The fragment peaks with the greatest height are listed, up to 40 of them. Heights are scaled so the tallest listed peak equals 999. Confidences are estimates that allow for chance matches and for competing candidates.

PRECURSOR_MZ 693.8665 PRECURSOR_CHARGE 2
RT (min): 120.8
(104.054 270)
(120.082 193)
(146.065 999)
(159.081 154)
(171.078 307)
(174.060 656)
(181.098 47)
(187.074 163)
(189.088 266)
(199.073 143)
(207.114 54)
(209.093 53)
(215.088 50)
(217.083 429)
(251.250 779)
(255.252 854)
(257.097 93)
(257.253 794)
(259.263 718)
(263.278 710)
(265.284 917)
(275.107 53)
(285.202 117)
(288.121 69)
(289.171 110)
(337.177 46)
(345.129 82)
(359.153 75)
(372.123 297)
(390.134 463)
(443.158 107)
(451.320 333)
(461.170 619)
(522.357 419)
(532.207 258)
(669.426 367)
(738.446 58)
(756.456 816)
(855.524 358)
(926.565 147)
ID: [Acetyl]-MTDAAVSFAK[TMTpro] (0.99)
PTMs: acetylation on the N-terminus and a TMTpro tag on K10; Theoretical neutral mass: 1385.7185 Da; Precursor mass error: -0.1 ppm; Intensity explained: 55%; Bond coverage: 9 of 9; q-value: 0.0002
Peak identities: [(104.05, "M immonium"), (120.08, "F immonium"), (146.07, "a1"), (174.06, "b1"), (189.09, "internal-TD-CO"), (199.07, "internal-TD-H2O"), (217.08, "internal-TD"), (257.10, "b2-H2O"), (275.11, "b2"), (288.12, "internal-TDA"), (372.12, "b3-H2O"), (390.13, "b3"), (443.16, "b4-H2O"), (451.32, "y1"), (461.17, "b4"), (522.36, "y2"), (532.21, "b5"), (669.43, "y3"), (738.45, "y4-H2O"), (756.46, "y4"), (855.52, "y5"), (926.57, "y6")]

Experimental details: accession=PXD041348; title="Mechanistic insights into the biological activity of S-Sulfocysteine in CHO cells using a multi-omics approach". This one is from Cricetulus griseus. Sample details: run type: fraction series; strain: CHO-K1 GS; material: cells; extract: tryptic peptides, high pH reversed-phase fraction; fraction: fraction 2. Proteins were subjected to digestion with trypsin. MS/MS acquired on timsTOF Pro.